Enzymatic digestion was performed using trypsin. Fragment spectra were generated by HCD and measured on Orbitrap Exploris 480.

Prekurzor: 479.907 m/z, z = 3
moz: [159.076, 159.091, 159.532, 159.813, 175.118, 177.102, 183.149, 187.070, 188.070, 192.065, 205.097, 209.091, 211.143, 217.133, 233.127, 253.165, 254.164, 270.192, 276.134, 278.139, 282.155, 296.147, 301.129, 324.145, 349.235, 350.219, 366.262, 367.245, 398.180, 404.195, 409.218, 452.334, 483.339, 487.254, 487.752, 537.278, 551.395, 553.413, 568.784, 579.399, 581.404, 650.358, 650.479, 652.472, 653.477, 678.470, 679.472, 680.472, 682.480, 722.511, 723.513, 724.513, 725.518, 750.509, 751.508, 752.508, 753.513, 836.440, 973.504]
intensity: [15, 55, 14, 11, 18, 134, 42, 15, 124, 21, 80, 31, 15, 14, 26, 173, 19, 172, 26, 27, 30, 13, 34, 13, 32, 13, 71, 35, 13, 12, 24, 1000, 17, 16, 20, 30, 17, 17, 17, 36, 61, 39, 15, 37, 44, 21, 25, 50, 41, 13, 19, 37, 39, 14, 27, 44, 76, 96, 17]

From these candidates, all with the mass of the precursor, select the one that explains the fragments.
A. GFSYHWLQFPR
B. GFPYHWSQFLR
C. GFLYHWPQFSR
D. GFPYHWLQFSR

D. Tally of matched b and y ions: 2 for A, 7 for B, 4 for C and 9 for D.

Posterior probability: 99%
Peak annotations:
mz,ion
177.10,a2
836.44,y6
205.10,b2
159.09,imm W
650.36,y5
537.28,y4
409.22,y3
487.75,y7++ isotope
175.12,y1
568.78,y8++
973.50,y7
487.25,y7++